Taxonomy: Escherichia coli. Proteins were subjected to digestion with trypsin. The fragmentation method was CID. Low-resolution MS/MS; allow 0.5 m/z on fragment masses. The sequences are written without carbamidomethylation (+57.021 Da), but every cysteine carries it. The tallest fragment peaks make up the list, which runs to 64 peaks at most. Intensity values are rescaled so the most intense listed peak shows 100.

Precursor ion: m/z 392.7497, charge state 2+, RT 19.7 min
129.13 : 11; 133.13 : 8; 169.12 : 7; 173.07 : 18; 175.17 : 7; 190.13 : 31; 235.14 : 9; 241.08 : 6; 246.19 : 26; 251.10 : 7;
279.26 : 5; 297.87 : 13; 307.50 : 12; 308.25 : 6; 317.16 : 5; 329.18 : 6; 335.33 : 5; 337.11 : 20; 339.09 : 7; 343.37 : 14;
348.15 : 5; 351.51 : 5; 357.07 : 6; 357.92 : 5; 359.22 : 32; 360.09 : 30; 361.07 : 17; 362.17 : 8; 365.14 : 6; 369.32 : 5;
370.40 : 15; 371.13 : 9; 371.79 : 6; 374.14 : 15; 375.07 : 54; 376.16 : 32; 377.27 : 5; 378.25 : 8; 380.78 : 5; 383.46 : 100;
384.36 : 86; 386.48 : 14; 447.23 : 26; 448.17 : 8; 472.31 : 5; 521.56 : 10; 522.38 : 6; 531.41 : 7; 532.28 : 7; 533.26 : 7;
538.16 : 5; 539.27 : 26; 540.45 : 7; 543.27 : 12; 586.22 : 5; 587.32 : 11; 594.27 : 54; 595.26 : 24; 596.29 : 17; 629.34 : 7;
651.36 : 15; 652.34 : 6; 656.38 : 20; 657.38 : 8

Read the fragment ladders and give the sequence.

The precursor m/z of 392.7497 at charge 2+ translates to a neutral mass of 783.485 Da.

Take water plus a proton (19.018) as the start and read the y series from the C-terminus:
y2 246.19: +227.17 = a gap that fits A + R, or K/Q + V, or L/I + N (order open)
y3 375.07: +128.88 = E
y4 472.31: +97.24 = P
y5 543.27: +70.96 = A
y6 656.38: +113.11 = L/I
Interval from the last y ion to the full peptide (MH+): 128.11 = K/Q

What the steps support is (K/Q)LAPE[227.17 Da]; they leave the rest open. Any L could be I.

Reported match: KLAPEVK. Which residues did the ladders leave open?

The gap of 227.17 is VK, calculated 227.163.
Total: 783.485 Da calculated, 783.485 Da from the precursor.

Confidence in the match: 98%
Assigned peaks: {"129.13": "y1-H2O", "246.19": "y2", "375.07": "y3", "383.46": "p-H2O++", "472.31": "y4", "539.27": "b5", "540.45": "b5 isotope", "543.27": "y5", "656.38": "y6", "657.38": "y6 isotope"}